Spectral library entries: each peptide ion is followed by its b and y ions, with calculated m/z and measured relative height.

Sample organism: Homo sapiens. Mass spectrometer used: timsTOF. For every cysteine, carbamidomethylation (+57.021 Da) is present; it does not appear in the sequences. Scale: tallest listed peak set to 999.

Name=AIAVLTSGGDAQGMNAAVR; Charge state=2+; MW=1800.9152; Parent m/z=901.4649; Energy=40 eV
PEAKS
MZ=718.366|INT=999 (y7)
MZ=1089.511|INT=922 (y11)
MZ=1334.612|INT=818 (y14)
MZ=468.318|INT=729 (b5)
MZ=1146.532|INT=613 (y12)
MZ=569.366|INT=567 (b6)
MZ=656.398|INT=467 (b7)
MZ=416.262|INT=459 (y4)
MZ=885.468|INT=451 (b10)
MZ=1084.563|INT=440 (b12)
MZ=1447.696|INT=436 (y15)
MZ=1233.564|INT=417 (y13)
MZ=1141.585|INT=405 (b13)
MZ=274.187|INT=397 (y2)
MZ=530.305|INT=386 (y5)
MZ=1032.489|INT=332 (y10)
MZ=1386.668|INT=309 (b15)
MZ=661.345|INT=297 (y6)
MZ=956.505|INT=297 (b11)
MZ=355.234|INT=278 (b4)
MZ=713.419|INT=239 (b8)
MZ=1272.625|INT=239 (b14)
MZ=846.425|INT=224 (y8)
MZ=256.166|INT=220 (b3)
MZ=917.462|INT=208 (y9)
MZ=1627.811|INT=185 (b18)
MZ=770.441|INT=177 (b9)
MZ=1546.764|INT=174 (y16)
MZ=345.224|INT=170 (y3)
MZ=1457.705|INT=170 (b16)

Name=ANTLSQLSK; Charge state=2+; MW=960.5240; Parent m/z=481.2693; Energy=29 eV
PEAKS
MZ=562.320|INT=999 (y5)
MZ=776.451|INT=510 (y7)
MZ=675.404|INT=327 (y6)
MZ=815.426|INT=201 (b8)
MZ=475.287|INT=198 (y4)
MZ=890.494|INT=182 (y8)
MZ=400.219|INT=179 (b4)
MZ=287.135|INT=107 (b3)
MZ=728.394|INT=96 (b7)
MZ=234.145|INT=93 (y2)
MZ=347.229|INT=69 (y3)

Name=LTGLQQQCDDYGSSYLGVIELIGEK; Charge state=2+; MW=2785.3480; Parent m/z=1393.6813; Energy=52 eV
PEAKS
MZ=559.345|INT=999 (y5)
MZ=446.261|INT=882 (y4)
MZ=1070.646|INT=734 (y10)
MZ=1044.478|INT=671 (b9)
MZ=1159.505|INT=554 (b10)
MZ=641.362|INT=500 (b6)
MZ=688.388|INT=460 (y6)
MZ=333.177|INT=375 (y3)
MZ=957.562|INT=242 (y9)